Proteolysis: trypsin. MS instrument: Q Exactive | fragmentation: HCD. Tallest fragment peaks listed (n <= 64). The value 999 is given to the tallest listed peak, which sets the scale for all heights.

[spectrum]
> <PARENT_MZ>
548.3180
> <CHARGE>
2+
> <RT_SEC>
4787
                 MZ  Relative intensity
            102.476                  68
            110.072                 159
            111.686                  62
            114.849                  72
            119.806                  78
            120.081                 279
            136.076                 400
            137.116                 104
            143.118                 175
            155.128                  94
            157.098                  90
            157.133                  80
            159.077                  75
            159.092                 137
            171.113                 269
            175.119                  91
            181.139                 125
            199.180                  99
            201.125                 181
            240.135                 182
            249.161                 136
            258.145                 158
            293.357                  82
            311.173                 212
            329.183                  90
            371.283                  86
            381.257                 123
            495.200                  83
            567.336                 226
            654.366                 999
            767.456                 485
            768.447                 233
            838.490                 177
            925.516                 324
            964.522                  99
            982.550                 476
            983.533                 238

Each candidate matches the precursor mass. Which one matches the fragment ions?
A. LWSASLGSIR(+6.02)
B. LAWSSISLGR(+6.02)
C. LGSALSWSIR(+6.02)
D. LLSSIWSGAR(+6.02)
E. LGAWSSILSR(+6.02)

C, which is LGSALSWSIR(+6.02).

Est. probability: 0.99
Ions assigned: 143.118 (a2), 159.077 (int. SA), 159.092 (immonium W), 171.113 (b2), 181.139 (y1), 201.125 (int. LS), 240.135 (b3-H2O), 258.145 (b3), 311.173 (b4-H2O), 329.183 (b4), 381.257 (y3), 567.336 (y4), 654.366 (y5), 767.456 (y6), 838.490 (y7), 925.516 (y8), 982.550 (y9)